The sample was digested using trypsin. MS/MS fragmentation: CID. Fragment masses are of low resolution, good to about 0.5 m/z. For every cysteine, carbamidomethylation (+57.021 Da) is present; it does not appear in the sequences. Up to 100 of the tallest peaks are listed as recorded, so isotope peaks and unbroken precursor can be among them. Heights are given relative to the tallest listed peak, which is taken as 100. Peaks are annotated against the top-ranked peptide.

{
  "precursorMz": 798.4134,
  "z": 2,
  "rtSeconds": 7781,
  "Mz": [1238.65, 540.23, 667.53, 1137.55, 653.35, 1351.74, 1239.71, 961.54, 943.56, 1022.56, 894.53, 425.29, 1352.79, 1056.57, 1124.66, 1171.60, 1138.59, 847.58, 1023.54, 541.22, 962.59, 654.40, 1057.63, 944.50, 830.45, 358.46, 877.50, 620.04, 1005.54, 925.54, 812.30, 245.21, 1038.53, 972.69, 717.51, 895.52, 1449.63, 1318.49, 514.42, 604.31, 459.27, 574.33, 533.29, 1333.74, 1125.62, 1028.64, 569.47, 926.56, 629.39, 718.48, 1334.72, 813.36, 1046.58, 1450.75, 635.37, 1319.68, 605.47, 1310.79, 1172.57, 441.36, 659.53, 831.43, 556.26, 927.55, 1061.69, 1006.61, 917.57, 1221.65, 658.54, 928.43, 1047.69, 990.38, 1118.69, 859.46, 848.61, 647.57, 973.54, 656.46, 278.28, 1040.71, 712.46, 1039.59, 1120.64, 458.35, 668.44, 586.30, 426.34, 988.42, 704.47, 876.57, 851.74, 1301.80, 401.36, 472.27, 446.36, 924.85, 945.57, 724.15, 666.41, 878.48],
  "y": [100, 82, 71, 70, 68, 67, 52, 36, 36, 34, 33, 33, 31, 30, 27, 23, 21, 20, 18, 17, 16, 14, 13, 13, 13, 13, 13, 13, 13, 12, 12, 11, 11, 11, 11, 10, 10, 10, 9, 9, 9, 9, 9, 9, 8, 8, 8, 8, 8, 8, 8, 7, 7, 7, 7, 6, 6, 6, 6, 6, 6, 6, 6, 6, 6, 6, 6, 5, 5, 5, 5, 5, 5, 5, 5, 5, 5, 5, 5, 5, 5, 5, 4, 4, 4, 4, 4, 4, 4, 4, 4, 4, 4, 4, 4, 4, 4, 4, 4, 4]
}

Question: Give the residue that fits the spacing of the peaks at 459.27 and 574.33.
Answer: Subtraction gives 115.06, which matches the residue mass of aspartate (D) (115.03).

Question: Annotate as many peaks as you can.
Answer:
* 278.28 = y(2) +MK
* 425.29 = y(3) +F
* 540.23 = y(4) +D
* 653.35 = y(5) +L
* 894.53 = y(7) +QI
* 1022.56 = y(8) +Q
* 1137.55 = y(9) +D
* 569.47 = y(9) 2+
* 1238.65 = y(10) +T
* 620.04 = y(10) 2+
* 1351.74 = y(11) +L
* 245.21 = b(2) +MI
* 459.27 = b(4) +LT
* 574.33 = b(5) +D
* 830.45 = b(7) +QQ
* 943.56 = b(8) +I
* 1056.57 = b(9) +L
* 1171.60 = b(10) +D
* 1449.63 = b(12) +FM
* 635.37 = y(5)-H2O
* 876.57 = y(7)-H2O
* 877.50 = y(7)-NH3
* 1005.54 = y(8)-NH3
* 1120.64 = y(9)-NH3
* 1221.65 = y(10)-NH3
* 1333.74 = y(11)-H2O
* 667.53 = y(11)-H2O 2+
* 441.36 = b(4)-H2O
* 556.26 = b(5)-H2O
* 925.54 = b(8)-H2O
* 1038.53 = b(9)-H2O
* 1028.64 = a(9)
* 426.34 = y(3) 13C
* 541.22 = y(4) 13C
* 654.40 = y(5) 13C
* 831.43 = b(7) 13C
* 878.48 = y(7)-NH3 13C
* 895.52 = y(7) 13C
* 944.50 = b(8) 13C
* 1006.61 = y(8)-NH3 13C
* 1023.54 = y(8) 13C
* 1057.63 = b(9) 13C
* 1138.59 = y(9) 13C
* 1172.57 = b(10) 13C
* 1239.71 = y(10) 13C
* 1352.79 = y(11) 13C
* 1450.75 = b(12) 13C

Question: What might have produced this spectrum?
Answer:
1. MILTDQQILDFMK - almost certain, 99%

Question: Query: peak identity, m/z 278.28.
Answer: You are looking at y(2) at m/z 278.28, which corresponds to the last 2 residues (MK), charge 1+.